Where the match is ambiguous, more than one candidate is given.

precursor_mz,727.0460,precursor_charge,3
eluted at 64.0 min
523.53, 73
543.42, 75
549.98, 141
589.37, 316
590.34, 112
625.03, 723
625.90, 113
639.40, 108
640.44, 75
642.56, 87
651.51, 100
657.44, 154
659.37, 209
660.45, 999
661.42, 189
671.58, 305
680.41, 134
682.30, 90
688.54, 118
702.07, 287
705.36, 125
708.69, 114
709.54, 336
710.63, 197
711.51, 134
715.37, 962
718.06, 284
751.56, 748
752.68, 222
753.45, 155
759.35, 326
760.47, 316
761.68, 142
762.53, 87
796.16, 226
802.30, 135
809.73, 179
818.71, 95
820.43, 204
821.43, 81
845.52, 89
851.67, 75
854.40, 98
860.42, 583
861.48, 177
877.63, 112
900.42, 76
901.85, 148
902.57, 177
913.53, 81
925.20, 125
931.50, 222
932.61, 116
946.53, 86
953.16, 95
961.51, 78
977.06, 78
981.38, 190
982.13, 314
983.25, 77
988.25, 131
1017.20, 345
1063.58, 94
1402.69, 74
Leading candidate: VSATGQLYGSVNAATVAEELAK [very strong]
Modified residues: none
Formula: C94H155N25O34
Calculated mass: 2178.1168 Da
Precursor mass error: -0.3 ppm
Intensity explained: 52%
Backbone bonds with an ion: 12 of 21
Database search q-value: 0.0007
Neutral mass: 2178.116 Da
Order not fixed by the main ion series: V1-A3, T4-Q6, S10-V11, N12-A13, A14-T15, V16-A17
Explained peaks: {"y5": 589.37, "y7": 759.35, "y9": 931.50, "y14(2+)": 680.41, "y16(2+)": 818.71, "y19(2+)": 961.51, "b7": 657.44, "b8": 820.43, "b9": 877.63, "b11": 1063.58, "b13(2+)": 625.03, "b17(2+)": 796.16, "b19(2+)": 925.20, "b20(2+)": 981.38, "b21(2+)": 1017.20, "y9-H2O": 913.53, "b7-H2O": 639.40, "b10-H2O": 946.53, "b11-H2O(2+)": 523.53, "b15-H2O": 1402.69, "b15-H2O(2+)": 702.07, "b16-H2O(2+)": 751.56, "b18-H2O(2+)": 851.67, "y6 or b14(2+)": 660.45, "y8 or b18(2+)": 860.42, "y5 13C": 590.34, "b8 13C": 821.43, "y9 13C": 932.61}

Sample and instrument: The proteins underwent trypsin digestion. Spectra were acquired by CID fragmentation; the instrument was LTQ Orbitrap Velos. Low-resolution MS/MS; allow 0.5 m/z on fragment masses.